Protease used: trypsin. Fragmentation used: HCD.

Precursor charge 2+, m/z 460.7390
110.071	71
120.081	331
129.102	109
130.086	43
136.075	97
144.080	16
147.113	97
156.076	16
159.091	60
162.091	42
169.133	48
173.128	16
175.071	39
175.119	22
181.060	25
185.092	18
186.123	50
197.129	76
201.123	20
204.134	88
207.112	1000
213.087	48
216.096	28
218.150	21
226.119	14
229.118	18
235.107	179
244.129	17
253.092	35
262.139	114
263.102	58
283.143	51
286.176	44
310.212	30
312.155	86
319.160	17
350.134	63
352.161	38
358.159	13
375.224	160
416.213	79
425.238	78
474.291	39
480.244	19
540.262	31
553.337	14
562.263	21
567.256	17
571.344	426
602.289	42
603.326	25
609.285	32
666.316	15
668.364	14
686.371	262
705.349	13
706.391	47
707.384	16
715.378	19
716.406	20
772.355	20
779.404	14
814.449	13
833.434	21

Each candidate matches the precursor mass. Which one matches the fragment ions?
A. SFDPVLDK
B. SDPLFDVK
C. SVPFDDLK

Candidate A.

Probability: 99%
Assigned peaks: immonium F (120.081), y1-H2O (129.102), y1-NH3 (130.086), y1 (147.113), int PV-CO (169.133), int DP-CO (185.092), int PV (197.129), int LD-CO (201.123), a2 (207.112), int DP (213.087), int LD (229.118), b2 (235.107), y2-H2O (244.129), y2 (262.139), int FD (263.102), y5++ (286.176), int PVL (310.212), int DPV (312.155), b3 (350.134), y3 (375.224), int DPVL (425.238), y4 (474.291), y5-H2O (553.337), y5 (571.344), y6-H2O (668.364), y6 (686.371), y7 (833.434)